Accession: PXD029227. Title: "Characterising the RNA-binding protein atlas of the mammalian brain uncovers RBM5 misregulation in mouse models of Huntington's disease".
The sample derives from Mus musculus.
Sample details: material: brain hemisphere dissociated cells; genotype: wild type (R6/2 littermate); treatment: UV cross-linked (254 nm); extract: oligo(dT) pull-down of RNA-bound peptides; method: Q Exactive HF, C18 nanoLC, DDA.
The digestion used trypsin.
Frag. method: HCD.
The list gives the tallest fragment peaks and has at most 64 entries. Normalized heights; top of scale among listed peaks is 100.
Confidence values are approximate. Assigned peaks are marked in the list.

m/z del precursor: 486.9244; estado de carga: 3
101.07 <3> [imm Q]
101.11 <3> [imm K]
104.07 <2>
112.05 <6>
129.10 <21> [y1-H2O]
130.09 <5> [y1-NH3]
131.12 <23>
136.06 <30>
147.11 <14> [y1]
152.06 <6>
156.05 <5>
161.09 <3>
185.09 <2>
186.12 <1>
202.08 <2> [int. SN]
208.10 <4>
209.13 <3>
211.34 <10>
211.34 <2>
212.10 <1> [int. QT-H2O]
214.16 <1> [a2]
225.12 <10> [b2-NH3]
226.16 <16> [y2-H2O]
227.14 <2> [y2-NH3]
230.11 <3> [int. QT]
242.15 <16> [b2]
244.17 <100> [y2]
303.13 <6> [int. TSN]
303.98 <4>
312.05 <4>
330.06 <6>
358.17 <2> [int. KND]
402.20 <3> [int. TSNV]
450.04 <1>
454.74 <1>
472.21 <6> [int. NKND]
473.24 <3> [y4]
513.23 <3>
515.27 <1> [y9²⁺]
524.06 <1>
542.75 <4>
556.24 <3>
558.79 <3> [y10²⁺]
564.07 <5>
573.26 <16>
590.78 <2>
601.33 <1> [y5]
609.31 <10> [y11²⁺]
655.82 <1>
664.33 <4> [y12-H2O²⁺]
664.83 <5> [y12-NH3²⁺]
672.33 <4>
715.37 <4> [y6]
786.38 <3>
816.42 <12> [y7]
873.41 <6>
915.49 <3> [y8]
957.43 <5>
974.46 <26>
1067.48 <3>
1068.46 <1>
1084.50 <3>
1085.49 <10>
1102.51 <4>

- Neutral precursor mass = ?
  With 1.00728 as the proton mass, (m/z − 1.00728) × 3 = 1457.751 Da.

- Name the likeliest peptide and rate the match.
  IQTSNVTNKNDPK
Match probability: 99%

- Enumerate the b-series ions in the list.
  b2.

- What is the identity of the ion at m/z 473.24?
  Ion y4 is the peak at m/z 473.24: the last 4 residues (NDPK), charge 1+.

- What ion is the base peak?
  The peak at m/z 244.17 is assigned to y2, which represents the last 2 residues (PK), charge 1+.